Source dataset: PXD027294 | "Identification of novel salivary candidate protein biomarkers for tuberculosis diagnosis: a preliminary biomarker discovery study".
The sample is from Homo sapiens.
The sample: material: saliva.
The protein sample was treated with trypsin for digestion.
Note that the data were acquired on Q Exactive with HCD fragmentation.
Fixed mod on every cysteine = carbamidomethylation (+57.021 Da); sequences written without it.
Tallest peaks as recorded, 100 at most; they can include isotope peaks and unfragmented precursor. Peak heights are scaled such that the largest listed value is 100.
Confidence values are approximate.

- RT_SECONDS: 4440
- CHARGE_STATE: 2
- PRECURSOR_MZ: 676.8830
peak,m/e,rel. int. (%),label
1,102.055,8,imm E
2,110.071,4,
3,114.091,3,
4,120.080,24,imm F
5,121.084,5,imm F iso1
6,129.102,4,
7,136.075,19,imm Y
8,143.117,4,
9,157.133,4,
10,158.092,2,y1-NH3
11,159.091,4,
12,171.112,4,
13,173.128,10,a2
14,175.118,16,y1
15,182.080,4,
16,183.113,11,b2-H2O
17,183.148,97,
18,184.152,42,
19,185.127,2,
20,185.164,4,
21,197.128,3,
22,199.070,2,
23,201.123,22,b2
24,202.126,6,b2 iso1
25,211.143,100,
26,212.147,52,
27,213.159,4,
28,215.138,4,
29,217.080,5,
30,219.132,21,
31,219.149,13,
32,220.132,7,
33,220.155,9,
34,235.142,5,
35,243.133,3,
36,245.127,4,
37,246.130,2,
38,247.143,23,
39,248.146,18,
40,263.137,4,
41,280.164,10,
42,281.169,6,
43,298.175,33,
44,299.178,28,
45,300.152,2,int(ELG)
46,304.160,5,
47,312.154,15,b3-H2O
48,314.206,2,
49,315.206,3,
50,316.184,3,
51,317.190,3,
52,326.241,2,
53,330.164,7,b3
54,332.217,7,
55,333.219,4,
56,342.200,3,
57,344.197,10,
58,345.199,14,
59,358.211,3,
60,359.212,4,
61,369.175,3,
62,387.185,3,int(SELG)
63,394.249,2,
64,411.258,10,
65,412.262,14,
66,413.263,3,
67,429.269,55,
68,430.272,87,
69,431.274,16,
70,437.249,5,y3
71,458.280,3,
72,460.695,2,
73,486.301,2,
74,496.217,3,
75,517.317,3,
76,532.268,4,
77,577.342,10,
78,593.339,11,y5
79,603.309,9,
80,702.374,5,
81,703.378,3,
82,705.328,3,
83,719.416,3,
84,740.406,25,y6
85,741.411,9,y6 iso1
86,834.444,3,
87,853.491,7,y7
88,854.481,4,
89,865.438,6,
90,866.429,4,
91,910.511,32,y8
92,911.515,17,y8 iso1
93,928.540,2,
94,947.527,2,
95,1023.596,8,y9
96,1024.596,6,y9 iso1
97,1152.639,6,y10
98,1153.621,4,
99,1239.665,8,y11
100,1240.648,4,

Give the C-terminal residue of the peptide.
Arginine (R).

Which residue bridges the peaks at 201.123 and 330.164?
The match is glutamate (E): gap 129.041, residue mass 129.043.

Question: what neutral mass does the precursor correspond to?
1351.751 Da, found by subtracting 1.00728 from the m/z and multiplying the difference by 2.

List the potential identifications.
ISELGIFGVYVR
Estimated probability: 99%

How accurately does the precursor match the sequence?
Calculation gives m/z 676.8823, hence an error of +1.1 ppm.